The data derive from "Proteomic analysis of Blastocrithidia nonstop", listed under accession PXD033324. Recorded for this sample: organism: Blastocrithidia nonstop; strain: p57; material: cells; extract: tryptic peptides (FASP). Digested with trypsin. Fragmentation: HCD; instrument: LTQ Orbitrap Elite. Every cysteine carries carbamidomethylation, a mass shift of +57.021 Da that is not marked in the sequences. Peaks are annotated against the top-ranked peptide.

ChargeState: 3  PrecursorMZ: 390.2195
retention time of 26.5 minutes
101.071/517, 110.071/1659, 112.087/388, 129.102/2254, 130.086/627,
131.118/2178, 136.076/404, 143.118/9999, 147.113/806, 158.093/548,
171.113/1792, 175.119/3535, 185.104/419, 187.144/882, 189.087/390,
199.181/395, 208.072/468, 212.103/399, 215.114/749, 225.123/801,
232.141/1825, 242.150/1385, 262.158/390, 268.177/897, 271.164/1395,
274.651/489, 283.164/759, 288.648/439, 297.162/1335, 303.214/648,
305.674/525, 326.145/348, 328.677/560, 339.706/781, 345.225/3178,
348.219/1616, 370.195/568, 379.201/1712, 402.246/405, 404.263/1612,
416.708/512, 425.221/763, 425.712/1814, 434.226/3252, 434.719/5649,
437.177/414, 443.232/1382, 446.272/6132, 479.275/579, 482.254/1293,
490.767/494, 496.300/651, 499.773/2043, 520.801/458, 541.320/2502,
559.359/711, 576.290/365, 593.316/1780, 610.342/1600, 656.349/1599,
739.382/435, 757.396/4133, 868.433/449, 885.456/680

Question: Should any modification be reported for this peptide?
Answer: No, none to report.

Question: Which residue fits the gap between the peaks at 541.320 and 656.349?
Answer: A residue mass of 115.027, that of aspartate (D), matches the observed gap of 115.029.

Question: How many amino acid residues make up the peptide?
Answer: 10 amino acid residues.

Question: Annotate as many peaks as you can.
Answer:
ion	m/z
y1	175.119
y2	303.214
y3	404.263
y4	541.320
y4²⁺	271.164
y5	656.349
y5²⁺	328.677
y6	757.396
y6²⁺	379.201
y7	885.456
y7²⁺	443.232
y8²⁺	499.773
b2	171.113
y1-NH3	158.093
y4-H2O²⁺	262.158
y6-H2O	739.382
y6-H2O²⁺	370.195
y7-NH3	868.433
y7-H2O²⁺	434.226
y7-NH3²⁺	434.719
y8-H2O²⁺	490.767
a2	143.118
int. LQ	242.150
Q immonium	101.071
H immonium	110.071
R-NH3 immonium	112.087

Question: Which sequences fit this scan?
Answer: GLLQTDHTKR (prob. 0.99)
Probable second peptide in the scan: KRPNNLTIGR [z=3] - y2 232.141, y3 345.225, y4 446.272, b4 496.300, y5 559.359, b5 610.342